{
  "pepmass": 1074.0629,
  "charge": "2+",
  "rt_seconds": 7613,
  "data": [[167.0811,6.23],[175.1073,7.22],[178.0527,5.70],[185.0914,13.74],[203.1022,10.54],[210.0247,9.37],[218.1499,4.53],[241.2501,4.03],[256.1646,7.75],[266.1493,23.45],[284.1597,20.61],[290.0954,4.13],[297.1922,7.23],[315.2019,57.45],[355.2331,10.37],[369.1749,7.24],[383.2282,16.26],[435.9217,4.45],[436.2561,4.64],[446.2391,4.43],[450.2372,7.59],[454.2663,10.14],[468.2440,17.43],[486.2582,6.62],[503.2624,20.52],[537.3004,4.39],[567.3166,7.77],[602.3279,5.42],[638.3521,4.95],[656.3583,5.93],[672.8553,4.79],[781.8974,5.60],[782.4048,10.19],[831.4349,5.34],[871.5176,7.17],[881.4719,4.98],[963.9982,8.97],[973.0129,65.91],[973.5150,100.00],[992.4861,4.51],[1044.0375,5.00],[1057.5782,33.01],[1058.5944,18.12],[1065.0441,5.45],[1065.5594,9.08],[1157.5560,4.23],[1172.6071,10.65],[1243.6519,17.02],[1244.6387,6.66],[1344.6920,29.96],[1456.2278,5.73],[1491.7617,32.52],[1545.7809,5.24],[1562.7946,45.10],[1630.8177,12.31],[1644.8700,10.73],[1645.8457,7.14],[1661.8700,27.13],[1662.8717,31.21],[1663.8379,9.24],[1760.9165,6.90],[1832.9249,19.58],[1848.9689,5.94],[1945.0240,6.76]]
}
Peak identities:
m/z 218.1499: y2 +AK
m/z 315.2019: y3 +P
m/z 446.2391: y4 +M
m/z 503.2624: y5 +G
m/z 602.3279: y6 +V
m/z 871.5176: y8 +RL
m/z 1057.5782: y10 +GE
m/z 1172.6071: y11 +D
m/z 1243.6519: y12 +A
m/z 1344.6920: y13 +T
m/z 672.8553: y13++
m/z 1491.7617: y14 +F
m/z 1562.7946: y15 +A
m/z 781.8974: y15++
m/z 1661.8700: y16 +V
m/z 831.4349: y16++
m/z 1760.9165: y17 +V
m/z 1945.0240: y19 +PS
m/z 973.0129: y19++
m/z 203.1022: b2 +TT
m/z 486.2582: b5 +PSV
m/z 656.3583: b7 +VA
m/z 1545.7809: b15
m/z 1644.8700: b16 +V
m/z 1832.9249: b18 +GM
m/z 297.1922: y3-H2O
m/z 963.9982: y19-H2O++
m/z 185.0914: b2-H2O
m/z 369.1749: b4-H2O
m/z 468.2440: b5-H2O
m/z 567.3166: b6-H2O
m/z 638.3521: b7-H2O
m/z 992.4861: b20-NH3++
m/z 175.1073: a2
m/z 1065.0441: parent-H2O++
m/z 1065.5594: parent-NH3++
m/z 266.1493: int PSV-H2O
m/z 284.1597: int PSV
m/z 383.2282: int PSVV
m/z 454.2663: int PSVVA
m/z 782.4048: y15++ iso1
m/z 973.5150: y19++ iso1
m/z 1662.8717: y16 iso1
Best hit: TTPSVVAFTADGERLVGMPAK (prob. 0.99)
Elemental formula: C94H155N25O30S
Explained intensity: 84%
Bond coverage: 15 of 20
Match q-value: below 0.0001
Observed mass: 2146.111 Da
Order not shown by the fragments: P3-S4, G12-E13, R14-L15, A20-K21

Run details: Organisms in this study: Homo sapiens and Mus musculus. The digesting enzyme was trypsin. The mass spectrometer used for acquisition was Q Exactive.